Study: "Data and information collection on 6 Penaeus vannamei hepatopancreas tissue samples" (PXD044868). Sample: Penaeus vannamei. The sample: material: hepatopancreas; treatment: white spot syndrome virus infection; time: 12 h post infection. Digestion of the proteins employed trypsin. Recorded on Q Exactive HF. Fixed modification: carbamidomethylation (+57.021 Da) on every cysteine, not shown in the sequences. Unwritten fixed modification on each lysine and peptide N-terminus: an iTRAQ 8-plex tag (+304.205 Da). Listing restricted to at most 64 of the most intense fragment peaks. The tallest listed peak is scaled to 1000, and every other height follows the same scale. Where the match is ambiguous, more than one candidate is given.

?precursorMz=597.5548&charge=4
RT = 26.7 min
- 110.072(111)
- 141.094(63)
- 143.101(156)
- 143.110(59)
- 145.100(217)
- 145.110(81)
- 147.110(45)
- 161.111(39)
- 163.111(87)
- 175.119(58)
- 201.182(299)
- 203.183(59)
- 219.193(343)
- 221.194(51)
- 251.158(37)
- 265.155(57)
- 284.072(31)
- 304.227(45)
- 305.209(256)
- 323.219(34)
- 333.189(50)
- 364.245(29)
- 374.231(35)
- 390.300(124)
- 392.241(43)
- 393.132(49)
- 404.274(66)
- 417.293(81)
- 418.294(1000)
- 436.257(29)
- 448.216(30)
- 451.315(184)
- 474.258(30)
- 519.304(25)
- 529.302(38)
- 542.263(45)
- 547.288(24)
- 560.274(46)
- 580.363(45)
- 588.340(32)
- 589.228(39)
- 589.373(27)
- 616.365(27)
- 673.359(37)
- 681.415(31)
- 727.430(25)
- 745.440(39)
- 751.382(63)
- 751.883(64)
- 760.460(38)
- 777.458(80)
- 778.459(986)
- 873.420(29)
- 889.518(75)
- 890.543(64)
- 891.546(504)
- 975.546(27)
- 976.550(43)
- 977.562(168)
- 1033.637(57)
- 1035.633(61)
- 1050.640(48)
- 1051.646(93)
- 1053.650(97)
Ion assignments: 110.072 = Imm-H | 175.119 = y1 | 265.155 = b2^2+ | 333.189 = y3 | 364.245 = a1 | 392.241 = b1 | 448.216 = y4 | 529.302 = b2 | 547.288 = y5 | 751.382 = b10^2+ | 751.883 = b10^2+ M+1 | 873.420 = y16^2+
Candidate: SHLEN(deam)NRPTFGPGQVDSAR [uncertain]; SHLENN(deam)RPTFGPGQVDSAR [outside chance]
The site of the modification is ambiguous.
Precursor neutral mass: 2386.190 Da